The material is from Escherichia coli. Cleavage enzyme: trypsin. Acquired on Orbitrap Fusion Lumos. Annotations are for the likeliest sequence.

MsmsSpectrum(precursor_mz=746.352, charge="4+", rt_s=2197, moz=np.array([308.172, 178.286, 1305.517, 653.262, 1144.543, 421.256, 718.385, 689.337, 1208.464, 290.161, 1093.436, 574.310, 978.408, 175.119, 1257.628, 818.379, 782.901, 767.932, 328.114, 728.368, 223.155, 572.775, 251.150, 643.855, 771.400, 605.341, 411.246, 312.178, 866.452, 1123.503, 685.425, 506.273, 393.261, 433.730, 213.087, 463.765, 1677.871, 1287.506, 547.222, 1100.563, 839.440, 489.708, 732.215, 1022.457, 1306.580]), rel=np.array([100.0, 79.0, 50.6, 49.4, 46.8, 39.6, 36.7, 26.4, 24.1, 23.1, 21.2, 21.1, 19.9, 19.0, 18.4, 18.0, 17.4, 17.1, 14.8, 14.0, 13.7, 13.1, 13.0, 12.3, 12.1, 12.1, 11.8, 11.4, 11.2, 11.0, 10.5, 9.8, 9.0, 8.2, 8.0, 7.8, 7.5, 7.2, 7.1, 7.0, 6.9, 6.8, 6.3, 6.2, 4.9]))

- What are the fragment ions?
  175.119: y(1)
312.178: y(2)
411.246: y(3)
574.310: y(4)
689.337: y(5)
818.379: y(6)
978.408: y(7)
489.708: y(7)++
1093.436: y(8)
547.222: y(8)++
1208.464: y(9)
1305.517: y(10)
653.262: y(10)++
308.172: b(3)
421.256: b(4)
463.765: b(9)++
643.855: b(12)++
782.901: b(14)++
1677.871: b(15)
839.440: b(15)++
1287.506: y(10)-H2O
290.161: b(3)-H2O
393.261: a(4)
213.087: int. PD
223.155: int. LH-CO
251.150: int. LH
328.114: int. PDD
506.273: int. PAVTH
605.341: int. PAVTHV
732.215: int. PDDC(cam)ED

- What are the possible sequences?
  GLHIPAVTHVFNYDLPDDC(cam)EDYVHR
Certainty: 99%

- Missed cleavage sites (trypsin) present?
  Count: 0.

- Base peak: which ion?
  Identity of m/z 308.172: b(3) - the first 3 residues (GLH), charge 1+.

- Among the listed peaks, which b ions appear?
  b3, b4, b9, b12, b14 and b15.